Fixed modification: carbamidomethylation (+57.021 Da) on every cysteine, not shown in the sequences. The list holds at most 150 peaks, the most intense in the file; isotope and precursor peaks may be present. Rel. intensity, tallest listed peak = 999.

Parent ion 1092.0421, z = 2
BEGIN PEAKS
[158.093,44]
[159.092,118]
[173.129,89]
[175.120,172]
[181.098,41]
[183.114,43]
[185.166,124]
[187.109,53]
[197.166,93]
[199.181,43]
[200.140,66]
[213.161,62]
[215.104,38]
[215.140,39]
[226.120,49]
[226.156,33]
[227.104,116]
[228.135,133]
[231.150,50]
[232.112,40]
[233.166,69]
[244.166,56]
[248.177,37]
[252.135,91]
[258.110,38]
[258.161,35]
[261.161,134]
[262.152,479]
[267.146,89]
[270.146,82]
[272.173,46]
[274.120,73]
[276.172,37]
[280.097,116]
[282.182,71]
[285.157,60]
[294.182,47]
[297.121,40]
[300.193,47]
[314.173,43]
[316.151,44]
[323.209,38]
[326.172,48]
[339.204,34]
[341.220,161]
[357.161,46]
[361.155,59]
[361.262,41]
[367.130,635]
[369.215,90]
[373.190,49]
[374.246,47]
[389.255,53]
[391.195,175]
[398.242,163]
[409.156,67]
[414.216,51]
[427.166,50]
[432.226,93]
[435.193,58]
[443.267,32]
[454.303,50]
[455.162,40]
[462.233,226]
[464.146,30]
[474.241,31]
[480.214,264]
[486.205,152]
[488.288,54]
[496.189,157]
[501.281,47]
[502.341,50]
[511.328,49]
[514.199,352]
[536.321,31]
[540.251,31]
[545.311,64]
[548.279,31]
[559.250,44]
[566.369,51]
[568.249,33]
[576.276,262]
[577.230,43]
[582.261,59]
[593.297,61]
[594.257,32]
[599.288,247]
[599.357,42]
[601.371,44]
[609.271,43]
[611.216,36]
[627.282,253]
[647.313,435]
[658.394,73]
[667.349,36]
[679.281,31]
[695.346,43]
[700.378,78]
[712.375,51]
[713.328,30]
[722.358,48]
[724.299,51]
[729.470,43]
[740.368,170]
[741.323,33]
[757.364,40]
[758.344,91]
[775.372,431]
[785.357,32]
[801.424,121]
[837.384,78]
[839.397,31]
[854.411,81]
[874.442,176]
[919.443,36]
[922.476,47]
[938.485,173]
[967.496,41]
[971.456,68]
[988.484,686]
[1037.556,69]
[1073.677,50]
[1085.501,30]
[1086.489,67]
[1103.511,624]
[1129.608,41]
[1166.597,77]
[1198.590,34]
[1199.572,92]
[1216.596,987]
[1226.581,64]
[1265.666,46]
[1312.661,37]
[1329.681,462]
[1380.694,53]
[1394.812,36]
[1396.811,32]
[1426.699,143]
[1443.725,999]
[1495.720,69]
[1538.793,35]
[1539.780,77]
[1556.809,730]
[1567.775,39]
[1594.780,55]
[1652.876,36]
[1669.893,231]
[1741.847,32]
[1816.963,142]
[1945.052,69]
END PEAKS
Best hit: unassigned

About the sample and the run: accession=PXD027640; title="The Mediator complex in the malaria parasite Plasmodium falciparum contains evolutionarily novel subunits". This sample is of Plasmodium falciparum 3D7 origin. The sample: strain: 3D7; genotype: PfMed31 HA-tagged; treatment: bait: PfMed31-HA. Digested with trypsin. The experiment used Q Exactive as its mass spectrometer.